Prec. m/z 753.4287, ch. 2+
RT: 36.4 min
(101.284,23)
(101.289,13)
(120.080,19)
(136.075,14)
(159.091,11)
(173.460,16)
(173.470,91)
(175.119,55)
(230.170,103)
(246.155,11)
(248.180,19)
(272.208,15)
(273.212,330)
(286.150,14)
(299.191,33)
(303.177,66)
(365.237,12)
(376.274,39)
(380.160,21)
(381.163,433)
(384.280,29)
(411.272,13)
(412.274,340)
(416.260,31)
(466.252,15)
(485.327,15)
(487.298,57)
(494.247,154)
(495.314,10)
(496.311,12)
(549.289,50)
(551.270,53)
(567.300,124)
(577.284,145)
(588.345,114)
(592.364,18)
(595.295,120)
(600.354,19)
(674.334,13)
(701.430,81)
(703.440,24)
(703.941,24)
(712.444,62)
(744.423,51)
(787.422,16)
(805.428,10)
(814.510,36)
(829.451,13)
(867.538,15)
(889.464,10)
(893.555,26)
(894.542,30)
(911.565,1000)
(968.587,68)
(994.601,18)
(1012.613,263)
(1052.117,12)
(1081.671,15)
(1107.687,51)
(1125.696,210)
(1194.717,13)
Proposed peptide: [TMT6plex]-C[Trioxidation]LTPLLTALGAR
How sure: probable
Modifications: a TMT 6/10/11-plex tag on the N-terminus and trioxidation on C1
Elemental formula: C62[13C]4H117N16[15N]O20S
Precursor mass error: -3.8 ppm
Organism: Chaetomium thermophilum
Precursor neutral mass: 1504.843 Da
Order not fixed by the main ion series: none
Fragment annotation:
(101.284,23) = ?
(101.289,13) = ?
(120.080,19) = ?
(136.075,14) = ?
(159.091,11) = ?
(173.460,16) = ?
(173.470,91) = ?
(175.119,55) = y1+
(230.170,103) = cleaved tag
(246.155,11) = y2+
(248.180,19) = ?
(272.208,15) = ?
(273.212,330) = ?
(286.150,14) = y3-NH3+
(299.191,33) = ?
(303.177,66) = y3+
(365.237,12) = ?
(376.274,39) = ?
(380.160,21) = ?
(381.163,433) = b1+
(384.280,29) = ?
(411.272,13) = ?
(412.274,340) = ?
(416.260,31) = y4+
(466.252,15) = a2+
(485.327,15) = ?
(487.298,57) = y5+
(494.247,154) = b2+
(495.314,10) = ?
(496.311,12) = internal PLLTA
(549.289,50) = ?
(551.270,53) = ?
(567.300,124) = a3+
(577.284,145) = b3-H2O+
(588.345,114) = y6+
(592.364,18) = ?
(595.295,120) = b3+
(600.354,19) = ?
(674.334,13) = b4-H2O+
(701.430,81) = y7+
(703.440,24) = ?
(703.941,24) = ?
(712.444,62) = ?
(744.423,51) = prec-H2O++
(787.422,16) = b5-H2O+
(805.428,10) = b5+
(814.510,36) = y8+
(829.451,13) = ?
(867.538,15) = ?
(889.464,10) = ?
(893.555,26) = y9-H2O+
(894.542,30) = y9-NH3+
(911.565,1000) = y9+
(968.587,68) = ?
(994.601,18) = y10-H2O+
(1012.613,263) = y10+
(1052.117,12) = ?
(1081.671,15) = ?
(1107.687,51) = y11-H2O+
(1125.696,210) = y11+
(1194.717,13) = ?

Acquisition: Sampled organism(s): Thermochaetoides thermophila. Digestion was done with trypsin. Fragment spectra were generated by HCD and measured on Q Exactive Plus.